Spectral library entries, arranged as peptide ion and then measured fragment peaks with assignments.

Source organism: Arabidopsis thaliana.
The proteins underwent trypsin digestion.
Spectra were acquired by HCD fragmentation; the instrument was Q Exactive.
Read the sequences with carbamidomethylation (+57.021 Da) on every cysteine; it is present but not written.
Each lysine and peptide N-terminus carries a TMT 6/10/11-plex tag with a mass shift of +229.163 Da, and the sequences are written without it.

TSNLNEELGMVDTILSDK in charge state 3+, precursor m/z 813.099
125.836	64	?
226.708	999	?
226.740	380	?
230.170	288	cleaved tag
248.182	94	?
309.112	70	?
376.275	228	y1
436.220	88	?
444.731	89	?
445.234	108	?
459.794	68	?
565.796	85	?
578.330	310	y3
645.370	131	b4
691.417	257	y4
759.412	93	b5
804.512	80	y5
888.454	138	b6
1017.494	316	b7
1130.598	112	b8
1187.612	181	b9
1318.644	73	b10
1468.839	77	?
2448.213	90	?
Assignment confidence: 99%

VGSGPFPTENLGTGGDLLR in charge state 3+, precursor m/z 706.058
110.073	441	?
115.089	67	?
120.083	581	immonium F
133.045	71	?
136.077	314	?
158.095	99	y1-NH3
159.094	260	?
167.084	62	?
171.116	192	?
173.153	68	?
175.121	442	y1
181.100	199	?
188.163	71	?
199.111	171	?
213.089	83	?
226.720	859	?
230.173	999	cleaved tag
248.184	585	?
272.176	125	?
301.246	86	a1
310.148	111	?
315.266	77	?
329.243	249	b1
343.258	112	?
349.122	63	?
359.059	71	?
365.248	74	?
376.282	509	?
386.266	86	b2
401.295	251	y3
421.732	71	?
442.201	115	internal PTEN
457.310	79	?
473.299	102	b3
476.313	238	?
478.335	88	?
489.368	208	?
530.320	566	b4
547.401	103	?
575.388	325	?
587.374	66	?
592.359	80	?
593.348	122	?
600.391	68	?
630.366	182	y6
678.418	226	?
728.447	144	?
732.407	66	?
746.449	615	a6
756.448	75	?
770.424	78	y8-H2O
773.419	91	?
774.446	894	b6
788.434	497	y8
790.451	89	?
813.453	85	?
901.523	105	y9
1015.571	128	y10
1102.618	90	?
1140.644	90	?
1144.626	96	?
1255.689	96	?
1256.698	129	?
1342.699	80	?
Assignment confidence: 99%